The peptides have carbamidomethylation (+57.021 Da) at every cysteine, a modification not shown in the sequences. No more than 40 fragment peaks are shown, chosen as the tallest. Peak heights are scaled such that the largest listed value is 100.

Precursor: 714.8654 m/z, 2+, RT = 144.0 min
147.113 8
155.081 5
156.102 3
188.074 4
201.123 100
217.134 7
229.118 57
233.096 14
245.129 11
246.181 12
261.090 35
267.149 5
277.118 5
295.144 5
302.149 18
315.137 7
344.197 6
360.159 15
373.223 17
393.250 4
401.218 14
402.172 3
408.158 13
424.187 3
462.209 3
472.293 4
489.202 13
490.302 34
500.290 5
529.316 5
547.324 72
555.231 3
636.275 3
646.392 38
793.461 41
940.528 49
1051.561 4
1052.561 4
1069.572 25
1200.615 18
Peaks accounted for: y1 147.113; y2 246.181; y3 393.250; y4 490.302; y5 547.324; y6 646.392; y7 793.461; y8 940.528; y9 1069.572; y10 1200.615; b2 229.118; b3 360.159; b4 489.202; b5 636.275; y4-H2O 472.293; y9-H2O 1051.561; a2 201.123; internal GP 155.081; internal PF-CO 217.134; internal ME-CO 233.096; internal PF 245.129; internal ME 261.090; internal FF-CO 267.149; internal EF 277.118; internal FF 295.144; internal GPF 302.149; internal PFV 344.197; internal FVGP 401.218; internal MEF 408.158; internal EFF 424.187; internal MEFF 555.231; y9-H2O isotope 1052.561
Peptide candidates:
1. DIMEFFVGPFVK 0.99
Formula: C70H101N13O17S
Theoretical neutral mass: 1427.7159 Da
Bonds covered: 10 of 11
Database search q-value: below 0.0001
Protein's organism: Bdellovibrio bacteriovorus
Precursor neutral mass: 1427.716 Da

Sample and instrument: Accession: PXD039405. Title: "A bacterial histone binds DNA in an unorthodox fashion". Recorded for this sample: organism: Bdellovibrio bacteriovorus; material: cells; extract: whole cell extract; method: Q Exactive, HCD, 120 min gradient. The sample was digested using trypsin. Fragmentation used: HCD.